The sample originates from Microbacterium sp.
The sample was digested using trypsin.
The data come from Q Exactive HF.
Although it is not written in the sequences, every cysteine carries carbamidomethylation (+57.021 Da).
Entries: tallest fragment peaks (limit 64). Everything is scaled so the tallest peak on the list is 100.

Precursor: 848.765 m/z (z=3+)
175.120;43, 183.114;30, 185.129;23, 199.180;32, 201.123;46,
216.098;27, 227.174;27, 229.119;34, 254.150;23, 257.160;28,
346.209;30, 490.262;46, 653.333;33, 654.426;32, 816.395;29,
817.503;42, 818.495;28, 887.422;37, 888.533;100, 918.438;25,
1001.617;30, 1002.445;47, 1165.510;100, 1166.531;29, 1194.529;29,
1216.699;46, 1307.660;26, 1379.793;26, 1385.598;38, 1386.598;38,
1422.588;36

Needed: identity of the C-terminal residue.
Lysine (K)

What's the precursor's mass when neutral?
The calculation (m/z − 1.00728) × 3 returns 2543.273 Da.

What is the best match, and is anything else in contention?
{"RIILGTYALSAGYYDAYYGSAQK": 0.99}

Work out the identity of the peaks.
346.209 y3
490.262 y5
653.333 y6
816.395 y7
887.422 y8
1002.445 y9
1165.510 y10
1385.598 y12
654.426 b6
817.503 b7
888.533 b8
1001.617 b9
1216.699 b12
1379.793 b13
257.160 y2-18
183.114 internal LS-18
185.129 internal AL
199.180 internal II-28
201.123 internal LS
216.098 internal SAG
227.174 internal II
1386.598 y12 M+1

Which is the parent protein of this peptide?
Glutamyl-tRNA(Gln) amidotransferase subunit A (gatA, A0A2T7WQ65, Microbacterium testaceum), residues 365 to 387 (shared; other genes: 1).

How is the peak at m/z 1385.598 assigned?
Peak at m/z 1385.598, assigned y12: the last 12 residues (GYYDAYYGSAQK), charge 1+.

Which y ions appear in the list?
y3, y5, y6, y7, y8, y9, y10 and y12.

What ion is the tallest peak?
m/z 1165.510 is labelled y10, which refers to the last 10 residues (YDAYYGSAQK), charge 1+.